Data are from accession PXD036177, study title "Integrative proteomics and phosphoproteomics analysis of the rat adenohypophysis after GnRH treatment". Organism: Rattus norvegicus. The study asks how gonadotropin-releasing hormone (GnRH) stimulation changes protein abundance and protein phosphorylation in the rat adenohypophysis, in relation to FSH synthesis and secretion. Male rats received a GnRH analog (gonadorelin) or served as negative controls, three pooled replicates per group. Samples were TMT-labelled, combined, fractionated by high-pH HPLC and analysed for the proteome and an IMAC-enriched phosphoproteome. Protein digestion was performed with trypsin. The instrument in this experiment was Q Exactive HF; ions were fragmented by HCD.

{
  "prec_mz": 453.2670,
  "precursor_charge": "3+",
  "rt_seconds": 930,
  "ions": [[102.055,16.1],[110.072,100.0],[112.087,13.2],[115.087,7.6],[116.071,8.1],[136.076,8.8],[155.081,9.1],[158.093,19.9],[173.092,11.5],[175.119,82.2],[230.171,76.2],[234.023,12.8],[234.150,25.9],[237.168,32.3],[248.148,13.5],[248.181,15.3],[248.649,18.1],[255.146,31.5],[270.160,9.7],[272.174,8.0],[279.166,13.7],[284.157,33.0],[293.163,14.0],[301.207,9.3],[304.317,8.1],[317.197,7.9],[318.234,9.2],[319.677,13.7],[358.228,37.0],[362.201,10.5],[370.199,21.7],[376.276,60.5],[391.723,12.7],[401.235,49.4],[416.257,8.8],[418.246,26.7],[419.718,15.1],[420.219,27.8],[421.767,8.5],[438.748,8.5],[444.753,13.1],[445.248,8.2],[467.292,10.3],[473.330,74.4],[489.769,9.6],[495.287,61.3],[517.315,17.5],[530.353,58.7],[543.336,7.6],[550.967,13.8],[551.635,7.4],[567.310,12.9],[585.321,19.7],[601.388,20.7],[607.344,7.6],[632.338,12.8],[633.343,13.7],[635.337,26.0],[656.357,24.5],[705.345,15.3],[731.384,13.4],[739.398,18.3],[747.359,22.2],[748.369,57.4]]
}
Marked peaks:
376.276,y1 +K(tmt)
473.330,y2 +P
237.168,y2(2+)
530.353,y3 +G
601.388,y4 +A
401.235,b2 +(tmt)-GN
585.321,b4 +PS
656.357,b5 +A
567.310,b4-H2O
739.398,b6-H2O
230.171,cleaved tag
Call: (tmt)-GNPSATAGPK(tmt), probability 0.99
Modifications: a TMT 6/10/11-plex tag on the N-terminus and a TMT 6/10/11-plex tag on K10; Explained intensity: 31%; Cleavages seen: 7 of 9; From protein: Neuronal migration protein doublecortin (Dcx, Q9ESI7); Position in protein: 276-285